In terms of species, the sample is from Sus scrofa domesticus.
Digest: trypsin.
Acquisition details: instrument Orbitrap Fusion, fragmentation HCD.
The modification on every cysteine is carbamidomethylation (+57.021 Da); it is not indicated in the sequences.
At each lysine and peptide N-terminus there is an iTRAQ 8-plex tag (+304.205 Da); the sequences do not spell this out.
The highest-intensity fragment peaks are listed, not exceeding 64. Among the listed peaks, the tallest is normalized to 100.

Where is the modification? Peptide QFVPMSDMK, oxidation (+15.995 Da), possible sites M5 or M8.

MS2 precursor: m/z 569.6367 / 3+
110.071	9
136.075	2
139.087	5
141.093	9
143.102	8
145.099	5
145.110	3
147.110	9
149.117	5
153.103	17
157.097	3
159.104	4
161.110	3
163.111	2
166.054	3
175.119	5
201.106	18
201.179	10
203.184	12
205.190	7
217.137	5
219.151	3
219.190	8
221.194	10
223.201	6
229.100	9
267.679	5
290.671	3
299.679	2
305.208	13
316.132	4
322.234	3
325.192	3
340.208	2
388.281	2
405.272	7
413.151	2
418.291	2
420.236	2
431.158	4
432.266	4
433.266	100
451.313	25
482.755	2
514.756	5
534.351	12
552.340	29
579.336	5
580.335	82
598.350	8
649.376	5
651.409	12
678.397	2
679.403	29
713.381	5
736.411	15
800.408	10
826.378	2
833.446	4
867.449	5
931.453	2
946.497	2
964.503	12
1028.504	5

The modified residue is M8: QFVPMSDM[+15.9949]K. There is a fit between y2 at 598.350, y3 at 713.381 and y4 at 800.408 and M8, and none between y2 at 598.350, y3 at 713.381 and y4 at 800.408 and M5.

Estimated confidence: secure
Labelled peaks: 451.313 -> y1, 598.350 -> y2, 299.679 -> y2(2+), 713.381 -> y3, 800.408 -> y4, 931.453 -> y5, 1028.504 -> y6, 514.756 -> y6(2+), 433.266 -> b1, 580.335 -> b2, 679.403 -> b3, 534.351 -> y2-CH4SO, 267.679 -> y2-CH4SO(2+), 649.376 -> y3-CH4SO, 736.411 -> y4-CH4SO, 867.449 -> y5-CH4SO, 964.503 -> y6-CH4SO, 482.755 -> y6-CH4SO(2+), 405.272 -> a1, 552.340 -> a2, 651.409 -> a3, 201.106 -> int. PM-CO, 229.100 -> int. PM, 316.132 -> int. PMS, 431.158 -> int. PMSD